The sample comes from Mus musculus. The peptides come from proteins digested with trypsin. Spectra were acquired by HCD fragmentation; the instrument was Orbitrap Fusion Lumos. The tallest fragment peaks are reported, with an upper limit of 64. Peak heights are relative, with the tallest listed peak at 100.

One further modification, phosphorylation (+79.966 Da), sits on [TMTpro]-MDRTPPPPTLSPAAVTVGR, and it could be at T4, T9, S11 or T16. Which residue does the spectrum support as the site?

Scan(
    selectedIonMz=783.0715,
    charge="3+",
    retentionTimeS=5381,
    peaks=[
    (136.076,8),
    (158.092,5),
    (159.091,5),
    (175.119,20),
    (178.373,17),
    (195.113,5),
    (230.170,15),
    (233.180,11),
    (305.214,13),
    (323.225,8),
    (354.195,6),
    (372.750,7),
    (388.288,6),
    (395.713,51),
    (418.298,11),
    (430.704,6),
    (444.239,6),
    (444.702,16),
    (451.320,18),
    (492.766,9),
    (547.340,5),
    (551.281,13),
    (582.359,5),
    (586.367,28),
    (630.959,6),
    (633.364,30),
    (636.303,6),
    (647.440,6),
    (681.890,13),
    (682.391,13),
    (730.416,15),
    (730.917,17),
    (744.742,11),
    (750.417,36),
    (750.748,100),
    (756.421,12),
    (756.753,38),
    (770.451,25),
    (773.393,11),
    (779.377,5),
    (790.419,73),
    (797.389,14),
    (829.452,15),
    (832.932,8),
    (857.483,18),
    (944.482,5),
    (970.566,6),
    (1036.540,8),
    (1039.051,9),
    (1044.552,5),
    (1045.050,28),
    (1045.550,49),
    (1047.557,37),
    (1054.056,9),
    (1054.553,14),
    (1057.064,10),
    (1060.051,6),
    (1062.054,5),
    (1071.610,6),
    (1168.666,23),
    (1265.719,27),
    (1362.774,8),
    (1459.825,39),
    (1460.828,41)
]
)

Evidence: y13(2+) at 633.364, y13 at 1265.719 and y15 at 1459.825. Fits T4. Does not fit T9. T4 fits y13(2+) at 633.364, y13 at 1265.719 and y15 at 1459.825; the alternative, S11, fails to. Looking at y13(2+) at 633.364, y13 at 1265.719 and y15 at 1459.825, the match is with T4, not with T16. The residue carrying it is T4: [TMTpro]-MDRT[Phospho]PPPPTLSPAAVTVGR.

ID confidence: fairly high, 90%
Ion assignments:
175.119  y1
770.451  y8
857.483  y9
970.566  y10
1071.610  y11
1168.666  y12
1265.719  y13
633.364  y13(2+)
1362.774  y14
681.890  y14(2+)
1459.825  y15
730.416  y15(2+)
551.281  b2
354.195  b3(2+)
444.702  b4(2+)
158.092  y1-NH3
790.419  b4-H3PO4
395.713  b4-H3PO4(2+)
444.239  b5-H3PO4(2+)
492.766  b6-H3PO4(2+)
750.417  precursor-H3PO4(3+)
195.113  int PP
305.214  tag ion
682.391  y14(2+) iso1
730.917  y15(2+) iso1
1460.828  y15 iso1